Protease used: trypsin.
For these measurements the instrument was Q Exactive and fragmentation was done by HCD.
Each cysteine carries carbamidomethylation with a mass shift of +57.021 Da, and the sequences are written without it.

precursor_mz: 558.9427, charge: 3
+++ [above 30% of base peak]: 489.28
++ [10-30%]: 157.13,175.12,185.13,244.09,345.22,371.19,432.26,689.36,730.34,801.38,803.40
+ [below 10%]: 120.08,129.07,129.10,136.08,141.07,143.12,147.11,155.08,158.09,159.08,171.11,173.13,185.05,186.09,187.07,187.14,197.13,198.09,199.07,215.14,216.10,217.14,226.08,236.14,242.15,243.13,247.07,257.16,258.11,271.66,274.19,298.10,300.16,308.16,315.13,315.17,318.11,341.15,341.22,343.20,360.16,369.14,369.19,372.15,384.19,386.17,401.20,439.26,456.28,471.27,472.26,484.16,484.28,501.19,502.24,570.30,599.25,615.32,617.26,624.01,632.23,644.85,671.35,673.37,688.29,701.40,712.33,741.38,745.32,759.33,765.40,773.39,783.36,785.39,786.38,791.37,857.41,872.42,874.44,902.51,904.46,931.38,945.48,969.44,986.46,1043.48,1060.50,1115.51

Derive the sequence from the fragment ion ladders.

The precursor, m/z 558.9427 with charge state 3+, has neutral mass 1673.806 Da.

Beginning at water plus a proton (19.018), read the y ions from the C-terminus:
y1 175.12: +156.10 = R
y2 274.19: +99.07 = V
y3 345.22: +71.03 = A
y4 432.26: +87.04 = S
y5 489.28: +57.02 = G
y7 689.36: +200.08 = a gap that fits A + E (order open)
y8 803.40: +114.04 = N
y9 874.44: +71.04 = A
y10 945.48: +71.04 = A
y11 1060.50: +115.02 = D
What is left from the last y ion to MH+: 614.31 = residues not identified by this step

For the b series, read from the N-terminus and start from a proton (1.007):
b2 185.13: +184.12 = a gap that fits A + L/I (order open)
b3 242.15: +57.02 = G
b4 371.19: +129.04 = E
b5 484.28: +113.09 = L/I
b6 615.32: +131.04 = M
b7 730.34: +115.02 = D
b8 801.38: +71.04 = A
b9 872.42: +71.04 = A
b10 986.46: +114.04 = N
b11 1115.51: +129.05 = E

Given the precursor mass, the b ion at 1115.51 and the y ion at 489.28 break bonds that are 71.03 apart: A

Partial sequence: <gap 184.12>GELMDAANEAGSAVR. Any L could be I.

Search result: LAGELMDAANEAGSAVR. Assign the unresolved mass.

The gap of 184.12 is LA, calculated 184.121.
Total: 1673.804 Da calculated, 1673.806 Da from the precursor.

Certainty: very high, 99%
Marked peaks: 129.07 (AG internal); 141.07 (SA-H2O internal); 143.12 (AV-CO internal); 157.13 (a2); 158.09 (y1-NH3); 159.08 (SA internal); 171.11 (AV internal); 175.12 (y1); 185.13 (b2); 186.09 (AN internal); 187.07 (GE internal); 198.09 (AGS-H2O internal); 215.14 (EL-CO internal); 216.10 (AGS internal); 226.08 (NE-H2O internal); 236.14 (y5-H2O++); 242.15 (b3); 243.13 (EL internal); 244.09 (NE internal); 247.07 (MD internal); 257.16 (y2-NH3); 258.11 (AGE internal); 271.66 (y6-H2O++); 274.19 (y2); 300.16 (GEL internal); 315.13 (ANE internal); 315.17 (GSAV internal); 318.11 (MDA internal); 343.20 (a4); 345.22 (y3); 360.16 (LMD internal); 371.19 (b4); 372.15 (DAAN internal); 386.17 (AANE internal); 432.26 (y4); 456.28 (a5); 471.27 (y5-H2O); 472.26 (y5-NH3); 484.28 (b5); 489.28 (y5); 615.32 (b6); 671.35 (y7-H2O); 689.36 (y7); 712.33 (b7-H2O); 730.34 (b7); 773.39 (a8); 783.36 (b8-H2O); 785.39 (y8-H2O); 786.38 (y8-NH3); 801.38 (b8); 803.40 (y8); 857.41 (y9-NH3); 872.42 (b9); 874.44 (y9); 945.48 (y10); 969.44 (b10-NH3); 986.46 (b10); 1043.48 (y11-NH3); 1060.50 (y11); 1115.51 (b11)